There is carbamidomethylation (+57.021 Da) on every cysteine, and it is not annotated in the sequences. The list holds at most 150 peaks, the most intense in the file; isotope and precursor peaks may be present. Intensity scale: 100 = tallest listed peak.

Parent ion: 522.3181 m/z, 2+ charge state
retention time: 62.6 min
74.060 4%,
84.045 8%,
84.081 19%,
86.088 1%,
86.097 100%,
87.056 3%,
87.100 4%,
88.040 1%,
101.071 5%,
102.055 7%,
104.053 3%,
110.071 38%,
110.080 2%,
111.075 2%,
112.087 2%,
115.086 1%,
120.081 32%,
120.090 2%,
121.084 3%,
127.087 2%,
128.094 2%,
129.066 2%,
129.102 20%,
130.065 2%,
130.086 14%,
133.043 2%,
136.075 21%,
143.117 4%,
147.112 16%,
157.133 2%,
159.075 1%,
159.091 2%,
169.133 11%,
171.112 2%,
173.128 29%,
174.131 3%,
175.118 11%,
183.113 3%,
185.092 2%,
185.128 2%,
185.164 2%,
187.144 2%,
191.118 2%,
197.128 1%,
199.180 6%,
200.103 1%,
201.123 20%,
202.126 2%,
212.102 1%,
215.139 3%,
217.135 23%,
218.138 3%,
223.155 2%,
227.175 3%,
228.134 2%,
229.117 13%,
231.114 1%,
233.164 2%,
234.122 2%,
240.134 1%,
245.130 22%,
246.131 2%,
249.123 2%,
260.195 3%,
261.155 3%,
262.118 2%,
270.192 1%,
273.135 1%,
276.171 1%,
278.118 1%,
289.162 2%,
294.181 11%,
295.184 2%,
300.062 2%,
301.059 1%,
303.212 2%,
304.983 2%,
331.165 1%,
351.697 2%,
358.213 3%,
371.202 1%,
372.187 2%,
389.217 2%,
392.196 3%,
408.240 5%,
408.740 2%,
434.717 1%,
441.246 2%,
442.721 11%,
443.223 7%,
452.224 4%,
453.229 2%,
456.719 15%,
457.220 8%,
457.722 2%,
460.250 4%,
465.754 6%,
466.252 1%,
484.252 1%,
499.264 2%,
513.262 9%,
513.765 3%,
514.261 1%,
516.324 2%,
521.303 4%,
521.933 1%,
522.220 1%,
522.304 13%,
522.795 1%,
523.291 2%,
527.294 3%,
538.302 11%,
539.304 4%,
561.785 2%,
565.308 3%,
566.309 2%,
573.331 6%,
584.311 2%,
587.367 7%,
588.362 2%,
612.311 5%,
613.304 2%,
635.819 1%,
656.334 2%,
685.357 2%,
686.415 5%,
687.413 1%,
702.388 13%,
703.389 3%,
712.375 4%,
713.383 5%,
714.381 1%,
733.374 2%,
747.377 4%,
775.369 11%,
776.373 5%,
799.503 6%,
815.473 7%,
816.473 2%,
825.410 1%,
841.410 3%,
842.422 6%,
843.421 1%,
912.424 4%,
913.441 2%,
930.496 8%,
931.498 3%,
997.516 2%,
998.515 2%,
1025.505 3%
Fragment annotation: 86.097: immonium L/I, 217.135: a2, 245.130: b2, 129.102: y1-18, 84.081: immonium K-17, 147.112: y1, 130.086: y1-17, 84.045: immonium Q-17, 573.331: y5, 799.503: y7, 686.415: y6, 101.071: immonium Q, 460.250: y4, 87.100: immonium L/I 13C, 261.155: y2, 358.213: b3, 218.138: a2 13C, 87.056: immonium N, 104.053: immonium M, 246.131: b2 13C, 372.187: y3-17, 389.217: y3, 371.202: y3-18, 687.413: y6 13C
Putative IDs:
* IMIILAQNK - 0.99
Modified residues: none
Theoretical neutral mass: 1042.6209 Da
Precursor error: +0.7 ppm
Share of listed intensity explained: 33%
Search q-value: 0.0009
Precursor neutral mass: 1042.622 Da

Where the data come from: Digest: trypsin. The instrument in this experiment was Q Exactive HF-X; ions were fragmented by HCD.